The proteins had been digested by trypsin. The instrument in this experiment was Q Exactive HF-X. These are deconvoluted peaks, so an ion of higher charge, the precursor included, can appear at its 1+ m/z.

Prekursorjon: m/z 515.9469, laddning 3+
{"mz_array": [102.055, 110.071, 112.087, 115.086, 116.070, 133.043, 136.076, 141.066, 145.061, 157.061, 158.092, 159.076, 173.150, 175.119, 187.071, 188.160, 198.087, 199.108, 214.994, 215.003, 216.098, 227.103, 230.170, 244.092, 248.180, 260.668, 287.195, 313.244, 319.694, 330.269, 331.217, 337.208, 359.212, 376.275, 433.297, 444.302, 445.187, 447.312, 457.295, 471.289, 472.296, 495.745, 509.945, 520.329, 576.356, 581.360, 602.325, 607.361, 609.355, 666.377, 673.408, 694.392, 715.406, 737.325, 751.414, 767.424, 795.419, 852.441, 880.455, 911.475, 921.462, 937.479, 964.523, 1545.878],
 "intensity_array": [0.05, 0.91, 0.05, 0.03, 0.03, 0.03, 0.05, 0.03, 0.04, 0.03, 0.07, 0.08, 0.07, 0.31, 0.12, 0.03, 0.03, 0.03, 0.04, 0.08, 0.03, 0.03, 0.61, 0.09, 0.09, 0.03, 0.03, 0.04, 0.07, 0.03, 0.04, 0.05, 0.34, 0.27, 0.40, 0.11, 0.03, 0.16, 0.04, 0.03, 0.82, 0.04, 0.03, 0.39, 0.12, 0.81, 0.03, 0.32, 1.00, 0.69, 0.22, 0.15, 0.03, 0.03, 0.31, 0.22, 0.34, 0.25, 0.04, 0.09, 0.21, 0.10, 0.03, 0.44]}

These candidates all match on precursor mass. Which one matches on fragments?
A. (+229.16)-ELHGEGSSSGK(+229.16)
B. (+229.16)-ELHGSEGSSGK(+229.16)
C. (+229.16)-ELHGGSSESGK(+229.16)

Choice A ((+229.16)-ELHGEGSSSGK(+229.16)).

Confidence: 99%
Ions assigned: imm(E) at 102.055 | imm(H) at 110.071 | int GS at 145.061 | int GE-CO at 159.076 | int GE at 187.071 | tag ion at 230.170 | int GEG at 244.092 | y3++ at 260.668 | a1 at 331.217 | b1 at 359.212 | y1 at 376.275 | y2 at 433.297 | a2 at 444.302 | b2 at 472.296 | parent-H2O+++ at 509.945 | y3 at 520.329 | a3 at 581.360 | y4 at 607.361 | b3 at 609.355 | b4 at 666.377 | y5 at 694.392 | y6 at 751.414 | a5 at 767.424 | b5 at 795.419 | b6 at 852.441 | y7 at 880.455 | b7-H2O at 921.462 | y8 at 937.479